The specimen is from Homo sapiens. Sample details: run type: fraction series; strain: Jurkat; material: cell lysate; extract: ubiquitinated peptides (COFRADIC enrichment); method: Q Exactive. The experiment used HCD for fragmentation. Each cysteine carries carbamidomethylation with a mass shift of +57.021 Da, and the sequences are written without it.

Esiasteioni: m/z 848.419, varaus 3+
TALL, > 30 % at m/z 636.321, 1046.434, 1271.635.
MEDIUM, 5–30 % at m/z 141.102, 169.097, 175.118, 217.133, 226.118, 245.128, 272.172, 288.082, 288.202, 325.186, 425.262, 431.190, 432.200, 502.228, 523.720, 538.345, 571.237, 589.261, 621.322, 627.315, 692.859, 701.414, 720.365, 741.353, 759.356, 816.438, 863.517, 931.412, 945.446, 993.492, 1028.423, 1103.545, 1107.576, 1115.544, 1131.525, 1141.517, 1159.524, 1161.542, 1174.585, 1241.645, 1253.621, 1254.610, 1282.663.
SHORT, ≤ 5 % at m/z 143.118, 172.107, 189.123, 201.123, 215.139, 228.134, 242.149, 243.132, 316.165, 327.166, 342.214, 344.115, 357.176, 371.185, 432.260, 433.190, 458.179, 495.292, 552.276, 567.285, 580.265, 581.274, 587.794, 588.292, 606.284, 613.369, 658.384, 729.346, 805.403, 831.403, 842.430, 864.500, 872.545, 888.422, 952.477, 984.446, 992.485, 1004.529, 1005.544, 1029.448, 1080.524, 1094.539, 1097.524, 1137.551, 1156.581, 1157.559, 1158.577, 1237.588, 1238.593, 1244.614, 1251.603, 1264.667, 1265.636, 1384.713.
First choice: PFADASK[Acetyl]GDDLLPAGTEDYIHIR - confident
PTMs: acetylation on K7; Monoisotopic mass: 2542.2340 Da; Organism: Homo sapiens
Peak annotations: 1271.635 is y11+, 636.321 is y11++, 1046.434 is b10+, 1103.545 is y9+, 1159.524 is b11+, 1174.585 is y10+, 175.118 is y1+, 701.414 is y5+, 627.315 is y11-H2O++, 502.228 is b5+, 425.262 is y3+, 431.190 is b4+, 1141.517 is b11-H2O+, 1254.610 is b12-H2O+, 816.438 is y6+, 523.720 is b10++, 589.261 is b6+, 1253.621 is y11-H2O+, 226.118 is internal PAG, 931.412 is b9+, 288.082 is internal GDD, 692.859 is y12++, 217.133 is a2+, 571.237 is internal PAGTED, 141.102 is internal PA-CO, 245.128 is b2+, 538.345 is y4+, 288.202 is y2+, 169.097 is internal PA, 1028.423 is b10-H2O+, 1131.525 is a11+, 741.353 is b7-H2O+, 552.276 is y9++, 316.165 is b3+, 1384.713 is y12+, 580.265 is b11++, 588.292 is y10++ isotope, 587.794 is y10++, 228.134 is internal K[Acetyl]G, 143.118 is Imm-K(ac), 371.185 is b7-H2O++, 1157.559 is y10-NH3+, 1156.581 is y10-H2O+, 327.166 is internal PAGT